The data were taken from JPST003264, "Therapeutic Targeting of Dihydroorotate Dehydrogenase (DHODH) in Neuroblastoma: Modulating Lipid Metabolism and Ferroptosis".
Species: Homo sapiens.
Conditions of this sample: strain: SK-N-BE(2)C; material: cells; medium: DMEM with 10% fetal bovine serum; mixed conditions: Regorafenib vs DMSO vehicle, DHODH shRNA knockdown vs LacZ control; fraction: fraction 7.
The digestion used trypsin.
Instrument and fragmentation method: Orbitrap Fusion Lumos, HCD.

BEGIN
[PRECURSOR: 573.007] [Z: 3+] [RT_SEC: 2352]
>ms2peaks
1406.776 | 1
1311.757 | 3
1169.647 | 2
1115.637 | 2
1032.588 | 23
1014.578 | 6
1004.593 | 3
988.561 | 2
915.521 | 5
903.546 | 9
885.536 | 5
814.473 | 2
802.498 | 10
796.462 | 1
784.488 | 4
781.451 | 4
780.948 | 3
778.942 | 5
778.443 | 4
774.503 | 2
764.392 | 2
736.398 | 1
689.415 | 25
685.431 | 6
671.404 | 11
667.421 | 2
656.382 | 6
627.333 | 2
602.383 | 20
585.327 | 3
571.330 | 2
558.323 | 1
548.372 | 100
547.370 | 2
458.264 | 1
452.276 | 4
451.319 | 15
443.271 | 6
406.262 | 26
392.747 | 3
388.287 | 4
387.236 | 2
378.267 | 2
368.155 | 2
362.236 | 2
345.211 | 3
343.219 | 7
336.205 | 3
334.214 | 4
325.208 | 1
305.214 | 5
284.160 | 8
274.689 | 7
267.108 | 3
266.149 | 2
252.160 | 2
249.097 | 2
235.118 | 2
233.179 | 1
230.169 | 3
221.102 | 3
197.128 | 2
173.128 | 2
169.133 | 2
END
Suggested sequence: (+304.21)-TPVSITEHPK(+304.21)
Assignment confidence: high, 99%
Not ruled out: -
PTMs: a TMTpro tag on the N-terminus and a TMTpro tag on K10; Formula: C65[13C]14H131N15[15N]4O22; Matched intensity: 82%; Protein match: Cytoplasmic dynein 1 heavy chain 1 (DYNC1H1, Q14204); Protein positions: 1688-1697; Precursor neutral mass: 1715.999 Da
Assigned peaks: 451.319 y1 | 548.372 y2 | 274.689 y2++ | 685.431 y3 | 343.219 y3++ | 814.473 y4 | 915.521 y5 | 458.264 y5++ | 1115.637 y7 | 558.323 y7++ | 1311.757 y9 | 656.382 y9++ | 406.262 b1 | 602.383 b3 | 689.415 b4 | 802.498 b5 | 903.546 b6 | 1032.588 b7 | 1169.647 b8 | 585.327 b8++ | 667.421 y3-H2O | 796.462 y4-H2O | 671.404 b4-H2O | 784.488 b5-H2O | 885.536 b6-H2O | 1014.578 b7-H2O | 378.267 a1 | 774.503 a5 | 1004.593 a7 | 169.133 PV-CO internal | 197.128 PV internal | 235.118 HP internal | 249.097 EH-H2O internal | 266.149 PVS-H2O internal | 267.108 EH internal | 284.160 PVS internal | 368.155 TEH internal | 627.333 PVSITE internal | 305.214 tag ion